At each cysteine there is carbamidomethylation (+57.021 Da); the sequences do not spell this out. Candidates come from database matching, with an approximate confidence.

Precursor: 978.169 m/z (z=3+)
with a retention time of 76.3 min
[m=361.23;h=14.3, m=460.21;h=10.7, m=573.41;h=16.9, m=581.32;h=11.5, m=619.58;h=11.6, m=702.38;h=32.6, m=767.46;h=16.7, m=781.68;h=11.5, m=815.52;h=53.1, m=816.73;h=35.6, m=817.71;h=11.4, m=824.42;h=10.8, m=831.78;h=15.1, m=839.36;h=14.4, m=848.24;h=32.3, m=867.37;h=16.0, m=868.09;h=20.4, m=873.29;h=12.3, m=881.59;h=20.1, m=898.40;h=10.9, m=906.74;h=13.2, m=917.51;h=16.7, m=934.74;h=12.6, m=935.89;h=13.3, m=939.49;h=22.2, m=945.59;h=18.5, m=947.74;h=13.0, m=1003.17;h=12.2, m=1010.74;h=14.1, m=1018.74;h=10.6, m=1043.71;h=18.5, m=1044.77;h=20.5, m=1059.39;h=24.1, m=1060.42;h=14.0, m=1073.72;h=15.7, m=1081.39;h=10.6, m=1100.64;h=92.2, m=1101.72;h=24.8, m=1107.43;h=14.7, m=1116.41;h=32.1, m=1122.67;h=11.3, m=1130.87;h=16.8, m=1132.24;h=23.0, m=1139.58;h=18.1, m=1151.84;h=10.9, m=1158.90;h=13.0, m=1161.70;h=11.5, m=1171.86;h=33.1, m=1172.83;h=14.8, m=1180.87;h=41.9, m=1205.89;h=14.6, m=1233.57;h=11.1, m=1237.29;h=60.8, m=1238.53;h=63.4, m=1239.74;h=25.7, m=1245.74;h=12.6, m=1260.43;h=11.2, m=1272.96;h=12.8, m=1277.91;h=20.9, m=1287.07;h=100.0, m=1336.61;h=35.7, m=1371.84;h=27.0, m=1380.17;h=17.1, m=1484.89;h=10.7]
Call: TRDFDCCLAVPLLAEAGDILELVVSR, probability 99%
Elemental formula: C127H210N34O41S2; Cleavages seen: 15 of 25; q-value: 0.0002; Order not shown by the fragments: T1-A9, P11-L12, A14-E15
Peaks accounted for:
361.23 y3
460.21 y4
573.41 y5
702.38 y6
781.68 b13^2
815.52 y7
848.24 y16^2
881.59 b15^2
945.59 b17^2
1003.17 b18^2
1043.71 y9
1100.64 y10
1101.72 y10 13C
1116.41 b20^2
1139.58 b9
1171.86 y11
1172.83 y11 13C
1180.87 b21^2
1237.29 b22^2
1238.53 b10
1277.91 b23-H2O^2
1287.07 b23^2
1336.61 b24^2
1371.84 y13
1380.17 b25^2
1484.89 y14

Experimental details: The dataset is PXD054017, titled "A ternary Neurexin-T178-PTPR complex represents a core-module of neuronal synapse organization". The study's record names Mus musculus and Rattus norvegicus. Cleaved with trypsin. Frag. method: CID. The fragment scans are low resolution (about ±0.5 m/z).